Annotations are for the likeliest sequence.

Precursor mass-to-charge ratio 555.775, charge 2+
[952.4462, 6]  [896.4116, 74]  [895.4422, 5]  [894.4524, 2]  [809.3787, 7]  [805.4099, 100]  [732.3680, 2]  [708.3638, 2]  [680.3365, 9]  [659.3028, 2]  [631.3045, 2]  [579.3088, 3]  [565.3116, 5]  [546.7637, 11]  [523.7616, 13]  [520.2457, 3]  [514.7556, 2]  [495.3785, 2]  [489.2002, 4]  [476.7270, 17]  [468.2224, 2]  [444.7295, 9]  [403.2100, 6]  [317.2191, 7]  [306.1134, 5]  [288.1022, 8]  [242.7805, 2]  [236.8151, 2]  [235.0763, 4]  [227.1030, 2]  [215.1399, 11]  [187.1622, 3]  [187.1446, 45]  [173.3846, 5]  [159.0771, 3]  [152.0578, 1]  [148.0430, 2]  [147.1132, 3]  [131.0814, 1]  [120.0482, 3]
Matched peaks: 565.31 -> y4, 680.34 -> y5 +D, 809.38 -> y6 +E, 896.41 -> y7 +S, 215.14 -> b2 +TL, 187.14 -> a2
Sequence: TLSEDLNYR
Confidence in the match: almost certain
Intensity explained: 38% | Bond coverage: 4 of 8 | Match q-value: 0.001 | Source protein: Tyrosine--tRNA ligase (tyrS1, A0A0D8FRA5) | Protein positions: 2-10 | Protein's organism: Ferrimicrobium acidiphilum | Order not fixed by the main ion series: T1-L2, L6-R9

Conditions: The sample was sourced from Ferrimicrobium acidiphilum DSM 19497. Recorded for this sample: strain: DSM 19497; material: cells. The peptides result from digestion with trypsin. Data were collected with HCD fragmentation on Orbitrap Fusion.